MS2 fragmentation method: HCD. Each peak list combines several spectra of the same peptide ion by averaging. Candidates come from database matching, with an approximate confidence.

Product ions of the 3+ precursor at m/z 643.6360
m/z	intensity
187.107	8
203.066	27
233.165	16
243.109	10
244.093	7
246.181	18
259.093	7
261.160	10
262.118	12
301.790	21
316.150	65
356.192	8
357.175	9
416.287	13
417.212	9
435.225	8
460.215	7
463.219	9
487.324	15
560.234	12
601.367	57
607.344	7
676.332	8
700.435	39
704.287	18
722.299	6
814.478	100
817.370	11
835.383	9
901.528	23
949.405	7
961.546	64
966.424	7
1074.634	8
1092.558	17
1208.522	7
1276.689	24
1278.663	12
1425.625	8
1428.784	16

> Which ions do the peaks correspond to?
246.181 = y2, 416.287 = y4, 487.324 = y5, 601.367 = y6, 700.435 = y7, 814.478 = y8, 961.546 = y9, 1074.634 = y10, 233.165 = internal-LF-CO, 243.109 = internal-NAG, 261.160 = internal-LF, 262.118 = internal-FN, 356.192 = internal-NAGI

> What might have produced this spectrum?
PGM(ox)DRS(ph)DLFNVNAGIVK
Confidence: 0.99

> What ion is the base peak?
The ion observed at m/z 814.478 is y8. It represents the last 8 residues (NVNAGIVK), charge 1+.

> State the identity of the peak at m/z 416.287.
The ion y4 accounts for m/z 416.287: the last 4 residues (GIVK), charge 1+.

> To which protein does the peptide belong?
Malate dehydrogenase (mdh, P61889), residues 83 to 99.

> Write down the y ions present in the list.
y2, y4, y5, y6, y7, y8, y9 and y10.